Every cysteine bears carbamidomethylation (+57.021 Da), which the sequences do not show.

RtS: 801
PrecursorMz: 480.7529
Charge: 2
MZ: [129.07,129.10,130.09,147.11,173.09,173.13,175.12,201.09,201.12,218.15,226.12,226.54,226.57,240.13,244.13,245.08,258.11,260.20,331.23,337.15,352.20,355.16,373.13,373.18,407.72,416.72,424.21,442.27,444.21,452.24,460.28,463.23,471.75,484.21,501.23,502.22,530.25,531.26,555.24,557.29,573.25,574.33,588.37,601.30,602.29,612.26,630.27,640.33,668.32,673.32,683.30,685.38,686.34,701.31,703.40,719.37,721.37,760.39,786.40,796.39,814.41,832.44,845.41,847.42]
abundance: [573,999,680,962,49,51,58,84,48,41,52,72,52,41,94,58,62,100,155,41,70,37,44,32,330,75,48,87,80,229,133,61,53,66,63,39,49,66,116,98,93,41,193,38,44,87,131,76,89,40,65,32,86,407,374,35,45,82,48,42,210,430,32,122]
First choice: GAEDKEAIK
Confidence: 99%
Formula: C40H69N11O16
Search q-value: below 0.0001
Protein: Phosphotransacetylase (Ferpe_2063, H9UF16)
Residues: 23-31
Taxon: Fervidobacterium pennivorans
Measured neutral mass: 959.491 Da
Peptide ends: one end was not made by the enzyme
Order not shown by the fragments: none
Fragment matches: 129.10 [y1-H2O]; 147.11 [y1]; 130.09 [y1-NH3]; 129.07 [b2]; 832.44 [y7]; 701.31 [b7]; 703.40 [y6]; 407.72 [y7-H2O^2+]; 452.24 [y8^2+]; 588.37 [y5]; 331.23 [y3]; 460.28 [y4]; 630.27 [b6]; 260.20 [y2]; 244.13 [int DK]; 612.26 [b6-H2O]; 442.27 [y4-H2O]; 201.09 [int AE]; 444.21 [int AEDK]; 416.72 [y7^2+]; 352.20 [y6^2+]; 484.21 [b5-NH3]; 683.30 [b7-H2O]; 501.23 [b5]; 258.11 [b3]; 245.08 [int ED]; 471.75 [parent-H2O^2+]; 173.09 [int AE-CO]; 373.13 [b4]; 796.39 [b8-H2O]; 673.32 [a7]; 502.22 [int EDKE]

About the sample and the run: This one is from Fervidobacterium pennivorans DSM 9078. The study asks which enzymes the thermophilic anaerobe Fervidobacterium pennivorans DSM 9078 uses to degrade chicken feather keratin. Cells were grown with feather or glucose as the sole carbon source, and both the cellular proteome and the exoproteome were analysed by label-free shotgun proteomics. The sample: strain: DSM 9078; genome: CP003260. The protein sample was treated with trypsin for digestion. The measurements were made on Orbitrap Exploris 480.